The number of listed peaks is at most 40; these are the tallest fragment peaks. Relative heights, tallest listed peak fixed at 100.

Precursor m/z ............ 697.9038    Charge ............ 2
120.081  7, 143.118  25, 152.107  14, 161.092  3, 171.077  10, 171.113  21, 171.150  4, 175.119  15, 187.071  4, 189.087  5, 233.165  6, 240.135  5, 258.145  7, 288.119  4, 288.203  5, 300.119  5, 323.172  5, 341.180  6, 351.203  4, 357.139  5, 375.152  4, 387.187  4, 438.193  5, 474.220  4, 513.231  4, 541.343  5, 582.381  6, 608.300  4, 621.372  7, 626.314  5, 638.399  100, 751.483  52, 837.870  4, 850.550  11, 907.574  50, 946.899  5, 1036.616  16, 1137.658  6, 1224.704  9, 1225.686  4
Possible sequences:
1. GISTEGVLPGK(+68.03)LR (99%)
Modifications: crotonylation on K11
Theoretical neutral mass: 1393.7929 Da
Intensity explained: 82%
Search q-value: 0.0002
Neutral mass: 1393.793 Da
Order not shown by the fragments: G1-I2, G10-K11
Interpreted peaks:
a2 143.118
int ST-28 161.092
int ST-18 171.077
b2 171.113
y1 175.119
int EG 187.071
int ST 189.087
b3-18 240.135
b3 258.145
int TEG 288.119
y2 288.203
b4-18 341.180
int PGK(+68.03) 351.203
int STEG 375.152
int TEGV 387.187
y4 541.343
y5-17 621.372
b7-18 626.314
y5 638.399
y6 751.483
y7 850.550
y8 907.574
y9 1036.616
y10 1137.658
y11 1224.704

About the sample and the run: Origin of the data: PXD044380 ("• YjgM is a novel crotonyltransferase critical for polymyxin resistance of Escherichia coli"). This one is from Escherichia coli. The proteins were cleaved with trypsin. The measurements used Q Exactive as the mass spectrometer and HCD for fragmentation.